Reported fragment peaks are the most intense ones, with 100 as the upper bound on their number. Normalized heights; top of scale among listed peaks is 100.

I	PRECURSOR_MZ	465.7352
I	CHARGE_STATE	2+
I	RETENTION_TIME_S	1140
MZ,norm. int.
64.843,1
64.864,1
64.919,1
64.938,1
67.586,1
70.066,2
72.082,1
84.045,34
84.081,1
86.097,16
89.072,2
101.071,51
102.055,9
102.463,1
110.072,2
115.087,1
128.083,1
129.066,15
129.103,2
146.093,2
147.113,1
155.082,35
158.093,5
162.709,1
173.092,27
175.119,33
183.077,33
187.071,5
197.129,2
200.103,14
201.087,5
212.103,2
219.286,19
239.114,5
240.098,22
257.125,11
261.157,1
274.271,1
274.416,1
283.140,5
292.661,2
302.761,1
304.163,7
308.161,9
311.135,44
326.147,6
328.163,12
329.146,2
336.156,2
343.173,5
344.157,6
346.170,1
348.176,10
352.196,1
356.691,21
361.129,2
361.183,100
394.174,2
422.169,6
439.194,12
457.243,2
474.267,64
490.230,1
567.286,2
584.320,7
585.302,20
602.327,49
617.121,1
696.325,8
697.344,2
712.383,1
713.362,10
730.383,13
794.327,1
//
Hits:
#1 EAQQLGER (confidence 0.99)
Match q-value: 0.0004; From protein: Isoform A of Arginine kinase 1 (Argk1, P48610-2); Protein's organism: Drosophila melanogaster; Residues whose order the peaks leave open: E1-A2
Identified fragments: 84.045 (immonium E-H2O) | 86.097 (immonium L/I) | 101.071 (immonium Q) | 102.055 (a1) | 158.093 (y1-NH3) | 173.092 (a2) | 175.119 (y1) | 183.077 (b2-H2O) | 187.071 (internal GE) | 200.103 (internal AQ) | 201.087 (b2) | 257.125 (internal QQ) | 292.661 (y5-H2O++) | 304.163 (y2) | 311.135 (b3-H2O) | 328.163 (internal AQQ) | 329.146 (b3) | 343.173 (y3-H2O) | 344.157 (y3-NH3) | 356.691 (y6-H2O++) | 361.183 (y3) | 439.194 (b4-H2O) | 457.243 (y4-NH3) | 474.267 (y4) | 584.320 (y5-H2O) | 585.302 (y5-NH3) | 602.327 (y5) | 713.362 (y6-NH3) | 730.383 (y6)

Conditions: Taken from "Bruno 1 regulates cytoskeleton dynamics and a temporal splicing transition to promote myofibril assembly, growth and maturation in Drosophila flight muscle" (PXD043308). Species of origin: Drosophila melanogaster. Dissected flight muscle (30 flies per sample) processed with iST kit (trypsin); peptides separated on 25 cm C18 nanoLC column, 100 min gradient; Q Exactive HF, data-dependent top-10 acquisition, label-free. The digestion used trypsin. Tandem mass spectra were obtained on Q Exactive HF by means of HCD fragmentation.